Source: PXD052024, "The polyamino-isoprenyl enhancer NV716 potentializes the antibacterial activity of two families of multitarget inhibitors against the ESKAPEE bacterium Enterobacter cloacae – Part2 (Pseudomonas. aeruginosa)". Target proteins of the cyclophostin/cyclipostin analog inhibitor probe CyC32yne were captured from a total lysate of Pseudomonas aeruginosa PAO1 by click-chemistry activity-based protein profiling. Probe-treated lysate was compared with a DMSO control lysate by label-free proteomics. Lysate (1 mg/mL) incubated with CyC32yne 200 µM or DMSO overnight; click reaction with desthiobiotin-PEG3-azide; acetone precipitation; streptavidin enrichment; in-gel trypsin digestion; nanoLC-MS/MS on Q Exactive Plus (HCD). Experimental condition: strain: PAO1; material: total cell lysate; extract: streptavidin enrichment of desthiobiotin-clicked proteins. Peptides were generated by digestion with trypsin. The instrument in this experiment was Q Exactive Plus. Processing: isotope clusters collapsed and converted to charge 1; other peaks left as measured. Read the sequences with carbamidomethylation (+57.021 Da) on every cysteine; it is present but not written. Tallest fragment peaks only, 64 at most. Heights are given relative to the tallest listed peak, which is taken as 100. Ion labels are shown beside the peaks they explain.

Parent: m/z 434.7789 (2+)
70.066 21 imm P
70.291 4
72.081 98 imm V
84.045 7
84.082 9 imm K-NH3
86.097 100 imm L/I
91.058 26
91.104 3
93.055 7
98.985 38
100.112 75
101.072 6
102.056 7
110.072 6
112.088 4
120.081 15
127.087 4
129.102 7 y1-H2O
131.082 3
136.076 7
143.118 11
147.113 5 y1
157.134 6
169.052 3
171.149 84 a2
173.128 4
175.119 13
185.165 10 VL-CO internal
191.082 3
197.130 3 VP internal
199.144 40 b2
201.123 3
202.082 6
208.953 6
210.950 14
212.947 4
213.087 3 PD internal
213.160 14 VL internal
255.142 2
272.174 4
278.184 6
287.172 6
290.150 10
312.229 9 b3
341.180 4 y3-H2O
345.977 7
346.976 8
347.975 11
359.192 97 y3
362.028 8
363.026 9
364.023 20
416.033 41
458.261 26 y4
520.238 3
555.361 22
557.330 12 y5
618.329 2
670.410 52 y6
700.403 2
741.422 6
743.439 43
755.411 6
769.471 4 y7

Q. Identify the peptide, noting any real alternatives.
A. VVLVVPDK
Certainty: 0.99

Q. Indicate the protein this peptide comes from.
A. Cysteine synthase B (ALP65_00869, A0A3M5DNU0), residues 292 to 299; number of other genes with the same peptide: 5.

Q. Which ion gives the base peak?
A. m/z 86.097 is due to imm L/I, that is, the immonium ion of leucine or isoleucine.